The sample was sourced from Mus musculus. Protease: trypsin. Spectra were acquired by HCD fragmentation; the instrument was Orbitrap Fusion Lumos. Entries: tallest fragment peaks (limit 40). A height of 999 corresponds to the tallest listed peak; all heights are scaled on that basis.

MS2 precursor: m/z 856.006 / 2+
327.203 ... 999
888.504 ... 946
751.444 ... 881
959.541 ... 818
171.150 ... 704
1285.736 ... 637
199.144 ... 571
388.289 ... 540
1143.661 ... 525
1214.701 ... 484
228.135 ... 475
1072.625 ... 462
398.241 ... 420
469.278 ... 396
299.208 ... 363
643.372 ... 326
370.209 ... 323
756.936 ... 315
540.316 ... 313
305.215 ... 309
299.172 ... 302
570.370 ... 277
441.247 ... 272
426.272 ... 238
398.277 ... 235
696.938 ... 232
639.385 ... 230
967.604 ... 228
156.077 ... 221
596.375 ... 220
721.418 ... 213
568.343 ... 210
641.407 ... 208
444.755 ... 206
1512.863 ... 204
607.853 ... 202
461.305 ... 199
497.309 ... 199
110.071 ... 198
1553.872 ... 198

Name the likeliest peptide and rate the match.
VVAGVAAALAHK(tmtpro)YH [0.99]

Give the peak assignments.
110.071  imm H
156.077  y1
171.150  a2
199.144  b2
228.135  internal VAG
299.172  internal AGVA
299.208  a4
305.215  tag ion
327.203  b4
398.277  a5
426.272  b5
497.309  b6
568.343  b7
570.370  internal HK(tmtpro)
596.375  internal K(tmtpro)Y
607.853  y8++
639.385  b8
641.407  internal AHK(tmtpro)
643.372  y9++
696.938  b12++
721.418  y11++
751.444  y3
756.936  y12++
888.504  y4
959.541  y5
1072.625  y6
1143.661  y7
1214.701  y8
1285.736  y9
1512.863  y12